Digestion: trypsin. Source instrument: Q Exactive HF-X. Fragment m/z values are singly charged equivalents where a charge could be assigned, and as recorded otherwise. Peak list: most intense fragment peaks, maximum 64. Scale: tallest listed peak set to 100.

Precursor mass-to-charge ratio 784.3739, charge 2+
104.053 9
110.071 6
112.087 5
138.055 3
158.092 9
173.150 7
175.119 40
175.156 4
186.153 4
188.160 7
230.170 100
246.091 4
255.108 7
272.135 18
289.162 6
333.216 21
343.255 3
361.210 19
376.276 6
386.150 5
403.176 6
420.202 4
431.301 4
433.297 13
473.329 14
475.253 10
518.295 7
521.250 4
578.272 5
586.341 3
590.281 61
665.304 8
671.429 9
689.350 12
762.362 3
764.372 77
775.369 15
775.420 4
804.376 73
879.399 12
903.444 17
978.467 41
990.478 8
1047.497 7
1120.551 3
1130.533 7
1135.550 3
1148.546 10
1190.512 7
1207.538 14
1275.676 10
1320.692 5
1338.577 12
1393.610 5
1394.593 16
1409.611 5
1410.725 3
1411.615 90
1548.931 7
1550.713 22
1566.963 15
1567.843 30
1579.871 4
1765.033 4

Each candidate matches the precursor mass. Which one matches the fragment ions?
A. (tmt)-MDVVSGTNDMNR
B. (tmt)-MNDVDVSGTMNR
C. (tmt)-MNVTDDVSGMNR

Option B: (tmt)-MNDVDVSGTMNR. Matched b and y ions: 7 for A, 19 for B and 8 for C.

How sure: 99%
Matched peaks: y1 (175.119), y2 (289.162), y3 (420.202), y4 (521.250), y5 (578.272), y6 (665.304), y7 (764.372), y8 (879.399), y9 (978.467), y11 (1207.538), b1 (361.210), b2 (475.253), b3 (590.281), b4 (689.350), b5 (804.376), b6 (903.444), b7 (990.478), b8 (1047.497), b9 (1148.546), y1-NH3 (158.092), y2-NH3 (272.135), y3-NH3 (403.176), y11-NH3 (1190.512), b9-H2O (1130.533), a1 (333.216), a9 (1120.551), parent-H2O(2+) (775.369), int(MN) (246.091), imm M (104.053), imm R-NH3 (112.087), tag ion (230.170)